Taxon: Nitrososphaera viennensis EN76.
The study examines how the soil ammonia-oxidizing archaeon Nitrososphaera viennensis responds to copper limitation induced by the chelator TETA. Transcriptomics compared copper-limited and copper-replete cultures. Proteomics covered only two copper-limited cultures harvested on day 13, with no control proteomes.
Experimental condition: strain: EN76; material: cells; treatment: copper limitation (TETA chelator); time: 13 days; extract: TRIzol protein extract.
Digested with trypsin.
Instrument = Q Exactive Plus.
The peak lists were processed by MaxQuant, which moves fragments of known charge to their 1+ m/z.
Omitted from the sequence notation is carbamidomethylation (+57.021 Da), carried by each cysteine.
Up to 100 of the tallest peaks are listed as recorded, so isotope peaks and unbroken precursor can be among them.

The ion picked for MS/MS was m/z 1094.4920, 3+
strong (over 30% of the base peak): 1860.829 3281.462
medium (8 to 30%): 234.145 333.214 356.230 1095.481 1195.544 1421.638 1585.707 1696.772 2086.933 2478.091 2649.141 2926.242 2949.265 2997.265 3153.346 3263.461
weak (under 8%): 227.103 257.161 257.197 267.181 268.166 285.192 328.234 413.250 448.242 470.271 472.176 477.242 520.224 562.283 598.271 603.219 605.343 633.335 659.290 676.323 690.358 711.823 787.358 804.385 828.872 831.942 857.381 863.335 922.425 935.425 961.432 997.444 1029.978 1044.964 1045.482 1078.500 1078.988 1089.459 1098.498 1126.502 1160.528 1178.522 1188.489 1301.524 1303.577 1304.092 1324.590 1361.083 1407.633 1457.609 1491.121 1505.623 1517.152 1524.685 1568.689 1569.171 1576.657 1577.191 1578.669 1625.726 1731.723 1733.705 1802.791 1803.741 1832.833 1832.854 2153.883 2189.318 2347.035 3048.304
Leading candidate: KGVAGGYGCFESRTDAGFPEPYMQNNDVSK
Est. probability: 99%
Calculated mass: 3280.4554 Da
Bond coverage: 23 of 29
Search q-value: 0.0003
Protein: Uncharacterized protein (NVIE_1457, A0A060HQ44)
Organism: Nitrososphaera viennensis
Residues the ladder does not order: G2-V3, C9-F10, S12-D15, S29-K30
Marked peaks: 3281.462: p, 1860.829: b18, 2086.933: b20, 1195.544: y10, 1421.638: y12, 234.145: y2, 2926.242: y26, 1585.707: b15, 2949.265: b27, 2997.265: y27, 2478.091: b23, 356.230: b4, 2649.141: y23, 333.214: y3, 1696.772: y15, 3153.346: y29, 2347.035: b22, 1832.833: a18, 3048.304: b28, 676.323: y6, 285.192: b3, 935.425: y8, 633.335: b7, 1568.689: y13, 1126.502: b11, 804.385: y7, 1577.191: y29++, 413.250: b5, 267.181: b3-H2O, 828.872: b16++, 448.242: y4, 227.103: int. PE, 1303.577: b24++, 1178.522: y10-NH3, 1524.685: b28++, 470.271: b6, 598.271: y10++, 1098.498: y9, 1078.500: y19++, 605.343: a7, 328.234: a4, 1625.726: y14, 857.381: b17++, 520.224: int. PYMQ, 562.283: y5, 472.176: int. QNND, 1324.590: y11, 268.166: b3-NH3, 690.358: b8, 787.358: y7-NH3, 997.444: b10, 257.197: a3